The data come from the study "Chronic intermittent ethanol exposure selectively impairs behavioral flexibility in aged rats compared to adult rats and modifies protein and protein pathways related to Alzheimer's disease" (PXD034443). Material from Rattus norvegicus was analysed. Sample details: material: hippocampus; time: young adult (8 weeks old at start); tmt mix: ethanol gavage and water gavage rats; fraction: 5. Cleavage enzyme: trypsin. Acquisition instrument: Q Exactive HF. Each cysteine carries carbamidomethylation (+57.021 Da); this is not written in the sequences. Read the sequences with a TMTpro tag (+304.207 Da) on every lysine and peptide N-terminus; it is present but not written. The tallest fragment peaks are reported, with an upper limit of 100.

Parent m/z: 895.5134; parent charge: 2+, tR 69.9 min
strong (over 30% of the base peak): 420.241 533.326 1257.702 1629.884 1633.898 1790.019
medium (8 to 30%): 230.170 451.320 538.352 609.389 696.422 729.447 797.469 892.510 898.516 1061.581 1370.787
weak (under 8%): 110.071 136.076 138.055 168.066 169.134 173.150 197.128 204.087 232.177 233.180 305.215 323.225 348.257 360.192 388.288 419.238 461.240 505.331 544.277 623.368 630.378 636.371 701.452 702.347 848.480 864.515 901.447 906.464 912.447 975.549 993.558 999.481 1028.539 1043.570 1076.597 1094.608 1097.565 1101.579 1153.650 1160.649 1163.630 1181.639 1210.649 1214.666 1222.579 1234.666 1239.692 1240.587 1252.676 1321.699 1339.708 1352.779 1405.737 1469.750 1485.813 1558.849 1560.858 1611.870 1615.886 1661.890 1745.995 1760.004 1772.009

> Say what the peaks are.
136.076 is immonium Y; 169.134 is int(PV-CO); 197.128 is int(PV); 305.215 is whole tag; 360.192 is int(PVY); 420.241 is b1; 451.320 is y1; 461.240 is int(PVYT); 505.331 is a2; 533.326 is b2; 538.352 is y2; 609.389 is y3; 630.378 is b3; 696.422 is y4; 701.452 is a4; 729.447 is b4; 797.469 is y5; 864.515 is a5; 892.510 is b5; 898.516 is y6; 975.549 is b6-H2O; 993.558 is b6; 1043.570 is y7-H2O; 1061.581 is y7; 1076.597 is b7-H2O; 1094.608 is b7; 1153.650 is a8; 1160.649 is y8; 1163.630 is b8-H2O; 1181.639 is b8; 1234.666 is b9-H2O; 1239.692 is y9-H2O; 1252.676 is b9; 1257.702 is y9; 1321.699 is b10-H2O; 1339.708 is b10; 1352.779 is y10-H2O; 1370.787 is y10; 1790.019 is parent

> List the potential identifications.
DLPVYTTSASK [99%]

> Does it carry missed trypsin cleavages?
No site was missed.

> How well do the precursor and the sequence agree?
From the calculated m/z, 895.5132, an error of +0.2 ppm follows.

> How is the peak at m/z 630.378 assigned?
It is b3 at m/z 630.378: the first 3 residues (DLP), charge 1+.

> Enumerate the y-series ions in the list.
y1, y2, y3, y4, y5, y6, y7, y8, y9 and y10.